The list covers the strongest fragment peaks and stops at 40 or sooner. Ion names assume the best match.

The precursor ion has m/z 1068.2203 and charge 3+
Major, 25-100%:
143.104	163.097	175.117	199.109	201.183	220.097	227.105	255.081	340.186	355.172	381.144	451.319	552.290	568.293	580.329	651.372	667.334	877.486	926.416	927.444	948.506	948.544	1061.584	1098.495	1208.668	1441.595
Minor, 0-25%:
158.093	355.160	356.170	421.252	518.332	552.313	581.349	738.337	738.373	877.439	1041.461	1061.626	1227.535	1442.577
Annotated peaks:
y1-NH3 158.093
y1 175.117
internal PEL 340.186
y3 421.252
y4 552.290
internal PELID 568.293
b2 580.329
b3 651.372
y5 667.334
y6 738.373
b5 877.486
y8 926.416
b6 948.506
y9 1041.461
b7 1061.584
b8 1208.668
y11 1227.535
y13 1441.595
Best hit: (+304.21)-FQAPEALFTPELIDVEGDGMADMVFR, probability 99%
PTMs: an iTRAQ 8-plex tag on the N-terminus; Molecular formula: C137[13C]7H220N33[15N]O44S2; Calculated monoisotopic mass: 3201.5669 Da; Precursor error: +22.5 ppm; Cleavages seen: 15 of 25; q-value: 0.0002; Protein match: Actin-related protein 2 (Ahy_A06g029641, A0A444YSH9); Protein positions: 256-281; Neutral mass: 3201.639 Da; Order not shown by the fragments: F1-Q2, P4-E5, T9-I13, D14-V15, E16-G17, G19-M20, V24-F25

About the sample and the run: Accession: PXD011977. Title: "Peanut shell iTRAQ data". The material is from Arachis hypogaea. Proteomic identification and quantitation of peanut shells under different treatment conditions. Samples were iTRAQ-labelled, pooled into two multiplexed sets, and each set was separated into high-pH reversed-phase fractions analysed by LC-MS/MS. The sample: run type: fraction series; material: shell; extract: high-pH reversed-phase peptide fraction; itraq channels: mixed treatment conditions. The digest was prepared with trypsin. The mass spectrometer used for acquisition was TripleTOF 5600.